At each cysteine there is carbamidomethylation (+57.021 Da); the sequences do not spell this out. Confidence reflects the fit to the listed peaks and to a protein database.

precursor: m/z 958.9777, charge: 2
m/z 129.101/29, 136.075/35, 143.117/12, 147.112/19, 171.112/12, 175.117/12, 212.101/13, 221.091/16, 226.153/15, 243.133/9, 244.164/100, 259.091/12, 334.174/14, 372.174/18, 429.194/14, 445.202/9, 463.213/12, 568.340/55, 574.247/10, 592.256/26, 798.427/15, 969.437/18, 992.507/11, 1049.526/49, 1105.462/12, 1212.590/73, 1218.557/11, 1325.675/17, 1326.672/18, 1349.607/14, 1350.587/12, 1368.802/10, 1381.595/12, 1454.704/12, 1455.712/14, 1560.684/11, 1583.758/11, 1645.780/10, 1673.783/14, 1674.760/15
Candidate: YGIEEIYGGHTEPNLPK
Confidence: 99%
Formula: C87H129N21O28
Mass error: +4.8 ppm
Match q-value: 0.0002
Identified fragments:
147.112,y1
244.164,y2
568.340,y5
798.427,y7
992.507,y9
1049.526,y10
1212.590,y11
1325.675,y12
1454.704,y13
1583.758,y14
221.091,b2
334.174,b3
463.213,b4
592.256,b5
1560.684,b14
129.101,y1-H2O
226.153,y2-H2O
445.202,b4-H2O
574.247,b5-H2O
143.117,internal-GI-CO
171.112,internal-GI
212.101,internal-PN
243.133,internal-IE
259.091,internal-EE
372.174,internal-IEE
429.194,internal-GIEE
136.075,immonium Y
1326.672,y12 isotope
1455.712,y13 isotope

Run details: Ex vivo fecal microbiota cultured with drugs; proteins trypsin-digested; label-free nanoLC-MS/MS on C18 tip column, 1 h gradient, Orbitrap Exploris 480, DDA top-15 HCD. Recorded for this sample: organism: human gut metagenome; material: feces (ex vivo cultured gut microbiota). Cleavage enzyme: trypsin. Which instrument and fragmentation? Orbitrap Exploris 480 and HCD.